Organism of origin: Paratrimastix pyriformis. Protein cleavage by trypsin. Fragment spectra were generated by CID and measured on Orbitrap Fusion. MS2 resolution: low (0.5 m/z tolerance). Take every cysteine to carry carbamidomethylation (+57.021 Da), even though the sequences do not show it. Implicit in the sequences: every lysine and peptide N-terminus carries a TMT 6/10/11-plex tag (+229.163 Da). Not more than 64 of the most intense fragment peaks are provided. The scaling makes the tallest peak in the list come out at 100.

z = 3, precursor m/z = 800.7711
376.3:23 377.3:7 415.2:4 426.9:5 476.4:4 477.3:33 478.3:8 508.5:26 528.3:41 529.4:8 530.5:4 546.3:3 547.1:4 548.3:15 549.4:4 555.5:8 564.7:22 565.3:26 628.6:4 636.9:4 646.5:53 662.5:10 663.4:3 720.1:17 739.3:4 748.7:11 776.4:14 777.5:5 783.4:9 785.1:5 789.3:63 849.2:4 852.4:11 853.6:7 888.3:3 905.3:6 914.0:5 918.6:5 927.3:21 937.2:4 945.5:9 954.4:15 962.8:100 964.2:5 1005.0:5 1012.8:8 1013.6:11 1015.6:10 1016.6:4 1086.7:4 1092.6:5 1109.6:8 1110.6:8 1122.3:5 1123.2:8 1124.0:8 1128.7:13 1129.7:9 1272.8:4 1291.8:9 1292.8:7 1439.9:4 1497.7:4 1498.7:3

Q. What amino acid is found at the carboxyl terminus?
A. That is lysine (K).

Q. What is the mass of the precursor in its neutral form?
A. Neutral mass: 2399.291 Da; formula: (m/z − 1.00728) × 3.

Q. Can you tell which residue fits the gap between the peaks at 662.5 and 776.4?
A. Gap 113.9: asparagine (N), residue mass 114.0.

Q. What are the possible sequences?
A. NAIPGGIYLYFGENNATK [0.99]

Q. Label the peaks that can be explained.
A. 376.3: y1, 477.3: y2, 548.3: y3, 662.5: y4, 776.4: y5, 1109.6: y8, 555.5: y8^2, 636.9: y9^2, 937.2: y15^2, 415.2: b2, 528.3: b3, 852.4: b7, 1015.6: b8, 508.5: b8^2, 1128.7: b9, 565.3: b9^2, 1291.8: b10, 646.5: b10^2, 720.1: b11^2, 748.7: b12^2, 927.3: b15^2, 962.8: b16^2, 945.5: y7-NH3, 1092.6: y8-NH3, 377.3: y1 iso1, 478.3: y2 iso1, 529.4: b3 iso1, 549.4: y3 iso1, 663.4: y4 iso1, 777.5: y5 iso1, 1016.6: b8 iso1, 1129.7: b9 iso1, 1292.8: b10 iso1

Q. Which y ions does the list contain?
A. y1, y2, y3, y4, y5, y8, y9 and y15.

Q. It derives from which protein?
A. Eukaryotic translation initiation factor 3 subunit B (PAPYR_5684, A0ABQ8UJ95), residues 63 to 80.